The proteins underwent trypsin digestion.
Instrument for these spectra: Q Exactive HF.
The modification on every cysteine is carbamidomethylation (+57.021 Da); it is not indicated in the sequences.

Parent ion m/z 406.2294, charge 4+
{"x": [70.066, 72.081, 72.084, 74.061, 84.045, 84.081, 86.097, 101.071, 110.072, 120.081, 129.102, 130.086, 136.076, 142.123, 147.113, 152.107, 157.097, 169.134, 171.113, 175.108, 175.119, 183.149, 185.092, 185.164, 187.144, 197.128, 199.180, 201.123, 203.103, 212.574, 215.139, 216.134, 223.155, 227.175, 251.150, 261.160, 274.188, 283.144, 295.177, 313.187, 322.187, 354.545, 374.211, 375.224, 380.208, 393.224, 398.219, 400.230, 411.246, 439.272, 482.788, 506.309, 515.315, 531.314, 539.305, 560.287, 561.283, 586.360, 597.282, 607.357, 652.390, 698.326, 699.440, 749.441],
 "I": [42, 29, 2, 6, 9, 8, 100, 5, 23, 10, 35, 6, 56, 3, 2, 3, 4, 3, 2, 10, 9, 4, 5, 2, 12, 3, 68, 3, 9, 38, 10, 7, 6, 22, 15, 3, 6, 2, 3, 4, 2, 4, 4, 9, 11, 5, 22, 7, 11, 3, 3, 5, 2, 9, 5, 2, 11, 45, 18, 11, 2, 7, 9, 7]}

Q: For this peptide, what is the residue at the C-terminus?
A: The residue is arginine (R).

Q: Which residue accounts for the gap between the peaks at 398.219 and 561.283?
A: The gap equals 163.064 and corresponds to tyrosine (Y), which has a residue mass of 163.063.

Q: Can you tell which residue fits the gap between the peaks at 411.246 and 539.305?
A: The observed gap, 128.059, agrees with the residue mass of glutamine (Q), 128.059.

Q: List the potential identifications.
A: HLFYPSKPIQHVR [confident]

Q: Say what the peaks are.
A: 70.066 (Imm-P) | 72.081 (Imm-V) | 84.045 (Imm-Q-NH3) | 84.081 (Imm-K-NH3) | 86.097 (Imm-L/I) | 101.071 (Imm-Q) | 110.072 (Imm-H) | 120.081 (Imm-F) | 136.076 (Imm-Y) | 157.097 (int. PS-CO) | 175.119 (y1) | 185.092 (int. PS) | 216.134 (int. SK) | 223.155 (a2) | 251.150 (b2) | 261.160 (int. LF) | 274.188 (y2) | 295.177 (int. PSK-H2O) | 313.187 (int. PSK) | 354.545 (y9+++) | 375.224 (y6++) | 380.208 (b3-H2O) | 398.219 (b3) | 411.246 (y3) | 439.272 (y7++) | 482.788 (y8++) | 531.314 (y9++) | 539.305 (y4) | 561.283 (b4) | 652.390 (y5) | 749.441 (y6)

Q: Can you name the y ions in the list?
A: y1, y2, y3, y4, y5, y6, y7, y8 and y9.

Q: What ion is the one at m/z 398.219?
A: The signal at m/z 398.219 corresponds to b3, namely the first 3 residues (HLF), charge 1+.

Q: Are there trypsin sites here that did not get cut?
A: The peptide contains none.